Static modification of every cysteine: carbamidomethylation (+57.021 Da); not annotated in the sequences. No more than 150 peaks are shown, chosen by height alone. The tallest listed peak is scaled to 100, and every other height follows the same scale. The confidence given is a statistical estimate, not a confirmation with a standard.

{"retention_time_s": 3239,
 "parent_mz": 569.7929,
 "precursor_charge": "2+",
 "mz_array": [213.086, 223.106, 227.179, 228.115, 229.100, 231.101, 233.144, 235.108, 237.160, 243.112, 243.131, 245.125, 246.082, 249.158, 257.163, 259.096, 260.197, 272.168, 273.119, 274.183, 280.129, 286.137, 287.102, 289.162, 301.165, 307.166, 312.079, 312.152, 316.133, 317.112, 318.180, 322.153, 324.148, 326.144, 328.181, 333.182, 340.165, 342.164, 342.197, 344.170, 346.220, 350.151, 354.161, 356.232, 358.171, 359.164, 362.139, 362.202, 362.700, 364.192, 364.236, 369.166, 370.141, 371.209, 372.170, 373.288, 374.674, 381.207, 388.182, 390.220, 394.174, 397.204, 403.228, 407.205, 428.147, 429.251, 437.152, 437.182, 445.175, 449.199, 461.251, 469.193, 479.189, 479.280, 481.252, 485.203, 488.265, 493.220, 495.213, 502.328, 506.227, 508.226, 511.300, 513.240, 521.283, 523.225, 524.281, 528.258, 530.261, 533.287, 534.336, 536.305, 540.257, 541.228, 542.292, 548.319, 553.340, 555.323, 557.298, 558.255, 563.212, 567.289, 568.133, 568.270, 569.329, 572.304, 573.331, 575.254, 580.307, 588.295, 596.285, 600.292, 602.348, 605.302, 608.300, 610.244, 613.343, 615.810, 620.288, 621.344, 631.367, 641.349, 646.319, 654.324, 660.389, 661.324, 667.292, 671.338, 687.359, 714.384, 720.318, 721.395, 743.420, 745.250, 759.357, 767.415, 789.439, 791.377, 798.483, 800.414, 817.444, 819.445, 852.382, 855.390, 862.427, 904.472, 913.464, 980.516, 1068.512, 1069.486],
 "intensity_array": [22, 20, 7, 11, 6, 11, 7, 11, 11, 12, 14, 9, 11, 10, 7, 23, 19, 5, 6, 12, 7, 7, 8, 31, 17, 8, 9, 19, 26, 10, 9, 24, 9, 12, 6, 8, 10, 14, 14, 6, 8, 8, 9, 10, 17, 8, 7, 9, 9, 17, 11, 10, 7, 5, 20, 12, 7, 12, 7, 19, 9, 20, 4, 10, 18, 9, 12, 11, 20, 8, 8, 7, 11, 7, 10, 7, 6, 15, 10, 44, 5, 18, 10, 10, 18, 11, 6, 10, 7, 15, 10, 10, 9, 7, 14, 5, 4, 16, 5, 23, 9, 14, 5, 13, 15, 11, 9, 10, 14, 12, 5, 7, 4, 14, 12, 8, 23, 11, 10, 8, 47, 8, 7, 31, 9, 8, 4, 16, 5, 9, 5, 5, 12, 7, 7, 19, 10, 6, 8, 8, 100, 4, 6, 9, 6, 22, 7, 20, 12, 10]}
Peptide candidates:
#1 ASYWEELLK (prob. 0.99)
Modified residues: none; Monoisotopic mass: 1137.5706 Da; Mass error: +0.5 ppm; Share of listed intensity explained: 15%; Observed mass: 1137.571 Da; Residues the ladder does not order: A1-S2, L8-K9
Peak annotations: 260.197 y2, 373.288 y3, 502.328 y4, 631.367 y5, 817.444 y6, 980.516 y7, 508.226 b4, 800.414 y6-NH3

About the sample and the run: The sample comes from Arabidopsis thaliana. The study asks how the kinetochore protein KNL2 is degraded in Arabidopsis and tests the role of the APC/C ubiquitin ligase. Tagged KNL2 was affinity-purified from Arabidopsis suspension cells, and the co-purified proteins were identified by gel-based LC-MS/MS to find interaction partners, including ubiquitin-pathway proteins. Recorded for this sample: extract: IgG bead affinity purification, in-gel tryptic digest. The peptides result from digestion with trypsin. The instrument used was maXis.